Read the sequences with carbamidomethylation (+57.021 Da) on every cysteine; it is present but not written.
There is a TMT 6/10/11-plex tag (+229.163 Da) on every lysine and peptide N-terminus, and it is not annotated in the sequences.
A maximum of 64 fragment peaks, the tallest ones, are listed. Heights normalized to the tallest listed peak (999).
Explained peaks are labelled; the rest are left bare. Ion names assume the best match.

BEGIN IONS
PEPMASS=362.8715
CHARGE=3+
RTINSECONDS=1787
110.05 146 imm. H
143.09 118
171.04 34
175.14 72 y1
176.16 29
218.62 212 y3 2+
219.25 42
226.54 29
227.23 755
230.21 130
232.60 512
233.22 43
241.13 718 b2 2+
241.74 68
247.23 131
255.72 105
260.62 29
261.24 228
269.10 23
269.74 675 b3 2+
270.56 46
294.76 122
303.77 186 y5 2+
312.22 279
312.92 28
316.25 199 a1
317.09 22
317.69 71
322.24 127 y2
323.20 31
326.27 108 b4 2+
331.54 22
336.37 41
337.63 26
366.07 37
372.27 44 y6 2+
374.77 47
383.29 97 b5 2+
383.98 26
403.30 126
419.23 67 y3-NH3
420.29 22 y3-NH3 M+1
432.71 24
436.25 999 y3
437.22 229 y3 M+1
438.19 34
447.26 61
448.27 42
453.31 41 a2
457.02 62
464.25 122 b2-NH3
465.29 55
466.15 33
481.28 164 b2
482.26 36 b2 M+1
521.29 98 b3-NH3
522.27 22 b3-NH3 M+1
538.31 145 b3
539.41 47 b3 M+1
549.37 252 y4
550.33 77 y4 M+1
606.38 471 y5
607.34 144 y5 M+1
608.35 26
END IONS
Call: NHGINFR
P(correct): 99%
Mods: only the fixed ones
Chemical formula: C45[13C]4H76N15[15N]O12
Monoisotopic mass: 1085.5933 Da
Explained intensity: 61%
Cleavages seen: 6 of 6
Stretches of unproven order: none

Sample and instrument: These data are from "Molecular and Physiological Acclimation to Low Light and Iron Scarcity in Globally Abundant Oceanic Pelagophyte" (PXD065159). The biological material was derived from Pelagomonas calceolata. Conditions of this sample: strain: CCMP1756; material: cells; medium: Aquil synthetic seawater; mixed conditions: iron replete, deplete and resupply at high and low light, day and night, plus pooled reference; fraction: 9. Enzyme used for proteolysis: trypsin. The fragmentation method was CID, and the measurements were made on LTQ Orbitrap Velos. MS2 resolution: low (0.5 m/z tolerance).